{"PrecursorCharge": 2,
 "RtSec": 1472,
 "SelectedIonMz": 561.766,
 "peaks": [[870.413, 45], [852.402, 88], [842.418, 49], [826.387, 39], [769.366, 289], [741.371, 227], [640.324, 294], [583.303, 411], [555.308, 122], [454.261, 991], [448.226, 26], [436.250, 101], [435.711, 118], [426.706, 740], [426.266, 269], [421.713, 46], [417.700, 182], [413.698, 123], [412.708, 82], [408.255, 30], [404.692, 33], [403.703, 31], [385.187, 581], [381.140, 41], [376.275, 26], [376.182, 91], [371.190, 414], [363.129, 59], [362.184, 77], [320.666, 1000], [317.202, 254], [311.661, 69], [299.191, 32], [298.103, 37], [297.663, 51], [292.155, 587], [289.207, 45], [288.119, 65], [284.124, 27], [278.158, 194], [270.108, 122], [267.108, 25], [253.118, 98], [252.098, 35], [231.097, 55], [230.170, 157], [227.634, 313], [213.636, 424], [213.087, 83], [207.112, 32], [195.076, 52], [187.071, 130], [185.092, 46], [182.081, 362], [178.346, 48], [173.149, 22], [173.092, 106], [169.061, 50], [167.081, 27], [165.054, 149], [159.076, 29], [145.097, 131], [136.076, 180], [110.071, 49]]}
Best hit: (tmt)-SHEGETAY (99%)
Modified residues: a TMT 6/10/11-plex tag on the N-terminus; Molecular formula: C45[13C]4H72N11[15N]O18; Cleavages seen: 7 of 7; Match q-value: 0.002; Peptide ends: one end was not made by the enzyme; Residues whose order the peaks leave open: none
Ion assignments: 182.081 is y1, 253.118 is y2, 317.202 is b1, 454.261 is b2, 583.303 is b3, 640.324 is b4, 320.666 is b4^2+, 769.366 is b5, 385.187 is b5^2+, 870.413 is b6, 435.711 is b6^2+, 436.250 is b2-H2O, 311.661 is b4-H2O^2+, 376.182 is b5-H2O^2+, 852.402 is b6-H2O, 426.706 is b6-H2O^2+, 289.207 is a1, 426.266 is a2, 555.308 is a3, 741.371 is a5, 842.418 is a6, 145.097 is int(TA-CO), 159.076 is int(EG-CO), 169.061 is int(EG-H2O), 173.092 is int(TA), 187.071 is int(EG), 213.087 is int(ET-H2O), 231.097 is int(ET), 267.108 is int(HE), 270.108 is int(GET-H2O), 288.119 is int(GET), 110.071 is immonium H, 136.076 is immonium Y, 230.170 is cleaved tag

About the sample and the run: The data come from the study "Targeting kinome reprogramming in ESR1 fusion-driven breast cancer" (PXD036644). The study covers Homo sapiens and Mus musculus. Proteins were proteolysed with trypsin. Acquisition details: instrument LTQ Orbitrap, fragmentation HCD.